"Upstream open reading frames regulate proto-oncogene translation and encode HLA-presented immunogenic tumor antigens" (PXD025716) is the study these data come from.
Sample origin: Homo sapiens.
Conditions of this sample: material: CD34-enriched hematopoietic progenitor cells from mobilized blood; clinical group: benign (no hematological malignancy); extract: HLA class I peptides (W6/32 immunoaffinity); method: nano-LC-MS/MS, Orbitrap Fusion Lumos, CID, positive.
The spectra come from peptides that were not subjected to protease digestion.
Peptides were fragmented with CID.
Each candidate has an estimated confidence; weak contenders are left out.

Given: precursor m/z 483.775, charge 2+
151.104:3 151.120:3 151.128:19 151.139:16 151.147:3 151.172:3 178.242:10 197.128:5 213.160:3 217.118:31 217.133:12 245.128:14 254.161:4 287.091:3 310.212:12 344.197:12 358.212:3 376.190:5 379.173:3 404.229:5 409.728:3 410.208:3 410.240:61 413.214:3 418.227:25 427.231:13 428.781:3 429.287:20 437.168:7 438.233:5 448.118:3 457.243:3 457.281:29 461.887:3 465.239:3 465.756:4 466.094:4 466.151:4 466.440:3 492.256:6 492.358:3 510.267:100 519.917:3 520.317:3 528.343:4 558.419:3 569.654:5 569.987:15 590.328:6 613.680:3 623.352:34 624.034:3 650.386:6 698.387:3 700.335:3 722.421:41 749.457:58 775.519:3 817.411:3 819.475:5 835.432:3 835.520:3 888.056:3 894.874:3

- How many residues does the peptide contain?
  9 amino acid residues.

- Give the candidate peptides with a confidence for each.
  FPVLPGSHL
Posterior probability: 99%
Could also be: none found

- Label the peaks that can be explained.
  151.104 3 ?
151.120 3 ?
151.128 19 ?
151.139 16 ?
151.147 3 ?
151.172 3 ?
178.242 10 ?
197.128 5 int(PV)
213.160 3 int(VL)
217.118 31 ?
217.133 12 a2
245.128 14 b2
254.161 4 ?
287.091 3 ?
310.212 12 int(PVL)
344.197 12 b3
358.212 3 ?
376.190 5 ?
379.173 3 int(PGSH)
404.229 5 ?
409.728 3 ?
410.208 3 ?
410.240 61 y8++
413.214 3 y4
418.227 25 b8++
427.231 13 ?
428.781 3 ?
429.287 20 a4
437.168 7 ?
438.233 5 ?
448.118 3 ?
457.243 3 ?
457.281 29 b4
461.887 3 ?
465.239 3 ?
465.756 4 ?
466.094 4 ?
466.151 4 ?
466.440 3 ?
492.256 6 y5-H2O
492.358 3 ?
510.267 100 y5
519.917 3 ?
520.317 3 ?
528.343 4 ?
558.419 3 ?
569.654 5 ?
569.987 15 ?
590.328 6 ?
613.680 3 ?
623.352 34 y6
624.034 3 ?
650.386 6 ?
698.387 3 b7
700.335 3 ?
722.421 41 y7
749.457 58 ?
775.519 3 ?
817.411 3 ?
819.475 5 y8
835.432 3 ?
835.520 3 ?
888.056 3 ?
894.874 3 ?

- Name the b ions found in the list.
  b2, b3, b4, b7 and b8.

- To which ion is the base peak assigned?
  Identity of m/z 510.267: y5 - the last 5 residues (PGSHL), charge 1+.

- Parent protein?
  DNA polymerase epsilon catalytic subunit A (POLE, Q07864), residues 2087 to 2095.